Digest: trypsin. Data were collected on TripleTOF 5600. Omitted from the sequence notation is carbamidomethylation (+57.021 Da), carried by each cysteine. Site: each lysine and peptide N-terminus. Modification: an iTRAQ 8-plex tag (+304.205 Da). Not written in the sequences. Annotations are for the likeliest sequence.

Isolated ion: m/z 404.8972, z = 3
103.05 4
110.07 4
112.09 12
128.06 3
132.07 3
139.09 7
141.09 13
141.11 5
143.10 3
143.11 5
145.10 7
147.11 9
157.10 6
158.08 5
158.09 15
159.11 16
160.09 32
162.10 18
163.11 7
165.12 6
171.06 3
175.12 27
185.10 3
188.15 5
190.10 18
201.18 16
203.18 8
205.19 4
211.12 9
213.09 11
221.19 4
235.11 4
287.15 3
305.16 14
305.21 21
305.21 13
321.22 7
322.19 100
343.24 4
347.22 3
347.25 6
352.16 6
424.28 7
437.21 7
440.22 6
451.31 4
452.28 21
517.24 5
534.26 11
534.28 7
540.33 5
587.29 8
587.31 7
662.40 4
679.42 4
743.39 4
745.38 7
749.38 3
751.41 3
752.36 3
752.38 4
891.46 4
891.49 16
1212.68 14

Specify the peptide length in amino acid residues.
The peptide has 7 residues.

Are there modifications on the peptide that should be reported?
No modifications to list.

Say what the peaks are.
112.09 (imm R-NH3), 158.09 (y1-NH3), 175.12 (y1), 305.16 (y2-NH3), 305.21 (tag ion), 322.19 (y2), 424.28 (a1), 437.21 (y3), 440.22 (int. ARPD), 452.28 (b1), 517.24 (y4-NH3), 534.26 (y4), 662.40 (b3-NH3), 679.42 (b3), 743.39 (y6-H2O), 891.49 (b5)

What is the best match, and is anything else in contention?
FARPDFR
Match confidence: 0.99

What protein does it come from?
PRA1 family protein 3 (Arl6ip5, Q8R5J9), residues 21 to 27.

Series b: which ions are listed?
b1, b3 and b5.

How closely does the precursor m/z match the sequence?
A theoretical m/z of 404.8979 puts the error at -1.7 ppm.